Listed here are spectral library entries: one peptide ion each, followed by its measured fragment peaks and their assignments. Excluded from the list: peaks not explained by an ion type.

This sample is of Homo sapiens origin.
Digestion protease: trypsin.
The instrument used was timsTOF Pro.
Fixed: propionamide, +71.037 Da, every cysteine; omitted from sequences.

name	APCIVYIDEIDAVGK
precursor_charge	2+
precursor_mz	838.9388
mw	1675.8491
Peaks
343.142;22.31 = b3,456.228;22.11 = b4,484.259;16.70 = internal PCIV,527.303;29.83 = a5,555.299;61.67 = b5,602.362;9.64 = y6,718.352;12.74 = b6,731.392;13.93 = y7,831.440;16.37 = b7,846.416;47.12 = y8,
959.510;23.36 = y9,1075.515;11.35 = b9,1122.567;100.00 = y10,1221.636;16.70 = y11,1222.642;20.79 = y11 iso1,1334.719;28.39 = y12,1605.824;16.10 = y14
Conf.: very strong, 99%

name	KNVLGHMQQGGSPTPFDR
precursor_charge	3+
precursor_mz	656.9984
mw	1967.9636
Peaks
342.217;2.48 = b3,366.690;1.95 = y6++,455.298;2.66 = b4,517.242;1.35 = y4-NH3,522.250;1.70 = y10-H2O++,534.267;10.88 = y4,610.299;4.19 = b12-H2O++,610.790;1.08 = b12-NH3++,635.319;2.54 = y5,649.379;2.13 = b6,
709.842;1.03 = b14-NH3++,732.368;14.40 = y6,763.392;1.15 = b7-NH3,780.410;1.46 = b7,819.400;4.88 = y7,876.415;3.49 = y8,908.478;6.14 = b8,933.442;13.46 = y9,1036.538;3.86 = b9,1061.497;2.35 = y10,
1062.503;2.41 = y10 iso1,1093.561;3.38 = b10,1133.533;2.13 = b11-NH3,1150.586;2.25 = b11,1171.554;1.47 = y11-H2O,1189.557;2.50 = y11,1237.613;10.92 = b12,1320.608;1.67 = y12,1457.666;3.52 = y13,1514.670;5.24 = y14,
1610.748;1.32 = y15-NH3,1627.762;5.10 = y15,1726.832;6.10 = y16,1840.870;8.01 = y17,1968.976;100.00 = p
Conf.: very strong, 99%